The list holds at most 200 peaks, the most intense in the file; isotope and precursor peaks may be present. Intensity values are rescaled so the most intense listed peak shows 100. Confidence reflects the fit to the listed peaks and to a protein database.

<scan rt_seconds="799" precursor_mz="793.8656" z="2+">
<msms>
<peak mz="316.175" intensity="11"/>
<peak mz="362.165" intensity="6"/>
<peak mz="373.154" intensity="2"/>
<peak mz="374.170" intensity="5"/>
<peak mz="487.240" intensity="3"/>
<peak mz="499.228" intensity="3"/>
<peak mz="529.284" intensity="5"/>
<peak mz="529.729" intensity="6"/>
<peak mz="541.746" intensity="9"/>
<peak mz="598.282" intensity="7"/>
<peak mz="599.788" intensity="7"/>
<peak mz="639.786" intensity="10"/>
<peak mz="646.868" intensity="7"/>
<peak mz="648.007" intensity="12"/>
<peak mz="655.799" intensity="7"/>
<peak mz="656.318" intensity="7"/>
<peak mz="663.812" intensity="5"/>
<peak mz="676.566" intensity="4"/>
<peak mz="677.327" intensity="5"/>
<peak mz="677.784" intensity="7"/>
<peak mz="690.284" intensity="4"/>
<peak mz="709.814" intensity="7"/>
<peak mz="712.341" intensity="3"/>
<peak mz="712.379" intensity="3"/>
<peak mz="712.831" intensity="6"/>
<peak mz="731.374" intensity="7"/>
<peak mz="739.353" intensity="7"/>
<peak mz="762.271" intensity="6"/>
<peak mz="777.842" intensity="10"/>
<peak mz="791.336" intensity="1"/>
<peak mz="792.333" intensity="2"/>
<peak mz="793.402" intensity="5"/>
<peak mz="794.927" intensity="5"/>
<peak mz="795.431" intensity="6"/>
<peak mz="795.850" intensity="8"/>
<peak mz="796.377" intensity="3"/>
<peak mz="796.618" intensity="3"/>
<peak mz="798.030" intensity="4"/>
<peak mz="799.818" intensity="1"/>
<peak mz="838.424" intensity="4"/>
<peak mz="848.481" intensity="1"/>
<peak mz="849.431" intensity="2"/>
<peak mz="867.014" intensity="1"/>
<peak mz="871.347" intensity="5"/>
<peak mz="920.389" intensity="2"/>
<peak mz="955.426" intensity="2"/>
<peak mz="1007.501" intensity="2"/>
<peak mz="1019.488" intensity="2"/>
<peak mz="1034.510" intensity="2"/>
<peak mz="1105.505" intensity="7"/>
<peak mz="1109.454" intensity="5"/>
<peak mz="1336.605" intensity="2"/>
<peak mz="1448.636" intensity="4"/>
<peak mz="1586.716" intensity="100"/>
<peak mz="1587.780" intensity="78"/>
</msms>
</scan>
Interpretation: YPEYHTGFNPYAK 90%
Modifications: none; Molecular formula: C76H99N17O21; Explained intensity: 6%; Bonds covered: 6 of 12; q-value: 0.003; Source protein: Homoserine dehydrogenase (Amuc_1964, B2UNR1); Residues: 328-340; Protein's organism: Akkermansia muciniphila; Measured neutral mass: 1585.717 Da; Order not shown by the fragments: E3-Y4, G7-N9, P10-K13
Identified fragments: a3+ at 362.17, y11++ at 663.81, b5+ at 690.28, y12++ at 712.34, b6+ at 791.34, y9+ at 1034.51, b9+ at 1109.45

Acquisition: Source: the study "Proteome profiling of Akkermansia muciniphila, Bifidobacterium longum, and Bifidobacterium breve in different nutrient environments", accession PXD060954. The sample under study is from Akkermansia muciniphila ATCC BAA-835. Sample conditions: strain: ATCC BAA-835; treatment: monoculture; medium: BHI base medium; material: cell pellet; time: 24 h. The protease here was trypsin. Spectrometer: timsTOF Pro.